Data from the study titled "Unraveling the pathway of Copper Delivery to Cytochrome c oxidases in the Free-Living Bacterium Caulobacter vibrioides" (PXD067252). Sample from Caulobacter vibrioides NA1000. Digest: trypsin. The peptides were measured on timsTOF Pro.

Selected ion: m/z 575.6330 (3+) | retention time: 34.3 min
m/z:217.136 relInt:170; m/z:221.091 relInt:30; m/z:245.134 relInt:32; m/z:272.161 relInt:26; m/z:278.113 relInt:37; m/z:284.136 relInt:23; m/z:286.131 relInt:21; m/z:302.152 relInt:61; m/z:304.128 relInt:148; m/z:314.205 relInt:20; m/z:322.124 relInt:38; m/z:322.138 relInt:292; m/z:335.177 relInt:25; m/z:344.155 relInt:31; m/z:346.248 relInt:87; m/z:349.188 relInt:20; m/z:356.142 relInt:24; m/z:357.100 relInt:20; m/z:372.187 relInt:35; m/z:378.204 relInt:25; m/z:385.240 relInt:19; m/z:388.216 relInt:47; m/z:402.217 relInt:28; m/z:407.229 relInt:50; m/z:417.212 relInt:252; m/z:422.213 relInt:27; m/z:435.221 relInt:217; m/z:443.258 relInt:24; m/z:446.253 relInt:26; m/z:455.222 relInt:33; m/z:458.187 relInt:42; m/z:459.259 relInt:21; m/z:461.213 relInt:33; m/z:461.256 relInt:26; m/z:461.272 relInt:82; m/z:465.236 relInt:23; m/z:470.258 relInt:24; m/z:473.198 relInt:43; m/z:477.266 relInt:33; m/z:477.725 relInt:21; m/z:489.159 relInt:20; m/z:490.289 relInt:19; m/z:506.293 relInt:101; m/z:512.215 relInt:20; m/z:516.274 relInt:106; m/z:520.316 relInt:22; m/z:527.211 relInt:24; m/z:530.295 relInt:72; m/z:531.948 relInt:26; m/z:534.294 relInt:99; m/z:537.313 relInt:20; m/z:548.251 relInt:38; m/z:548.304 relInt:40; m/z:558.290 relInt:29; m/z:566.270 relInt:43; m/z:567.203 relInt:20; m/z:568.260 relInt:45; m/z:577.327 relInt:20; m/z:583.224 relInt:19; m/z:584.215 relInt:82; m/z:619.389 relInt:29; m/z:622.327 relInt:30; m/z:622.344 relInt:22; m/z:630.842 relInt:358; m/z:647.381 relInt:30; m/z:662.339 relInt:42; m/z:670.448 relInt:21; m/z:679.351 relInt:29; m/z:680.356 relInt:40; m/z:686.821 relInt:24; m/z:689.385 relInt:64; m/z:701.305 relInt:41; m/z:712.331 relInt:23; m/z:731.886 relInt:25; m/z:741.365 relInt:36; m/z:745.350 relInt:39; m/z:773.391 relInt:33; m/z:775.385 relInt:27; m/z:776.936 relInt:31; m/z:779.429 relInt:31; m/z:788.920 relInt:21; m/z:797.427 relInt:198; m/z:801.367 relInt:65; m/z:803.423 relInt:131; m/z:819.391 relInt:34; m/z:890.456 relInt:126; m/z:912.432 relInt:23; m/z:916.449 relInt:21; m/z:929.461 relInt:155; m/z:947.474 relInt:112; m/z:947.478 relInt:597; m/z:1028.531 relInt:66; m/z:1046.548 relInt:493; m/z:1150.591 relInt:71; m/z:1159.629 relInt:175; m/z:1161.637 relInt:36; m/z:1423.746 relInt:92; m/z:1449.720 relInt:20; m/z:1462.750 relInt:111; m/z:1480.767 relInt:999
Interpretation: MIGYTLVGSNDLDKAK - 99%
PTMs: none
Monoisotopic mass: 1723.8815 Da
Bonds covered: 12 of 15
Protein: Glyoxalase family protein (CCNA_01038, A0A0H3C765)
Organism: Caulobacter vibrioides
Ions assigned: 346.248: y(3), 461.272: y(4), 689.385: y(6), 803.423: y(7), 402.217: y(7)²⁺, 890.456: y(8), 947.478: y(9), 1046.548: y(10), 1159.629: y(11), 630.842: y(12)²⁺, 1423.746: y(13), 1480.767: y(14), 797.427: y(15)²⁺, 245.134: b(2), 302.152: b(3), 566.270: b(5), 679.351: b(6), 443.258: y(4)-H2O, 929.461: y(9)-H2O, 465.236: y(9)-H2O²⁺, 1028.531: y(10)-H2O, 622.327: y(12)-NH3²⁺, 1462.750: y(14)-H2O, 731.886: y(14)-H2O²⁺, 788.920: y(15)-NH3²⁺, 548.251: b(5)-H2O, 217.136: a(2), 221.091: int GY, 304.128: int GYT-H2O, 314.205: int TLV, 322.138: int GYT, 378.204: int YTL, 435.221: int IGYT, 458.187: int NDLD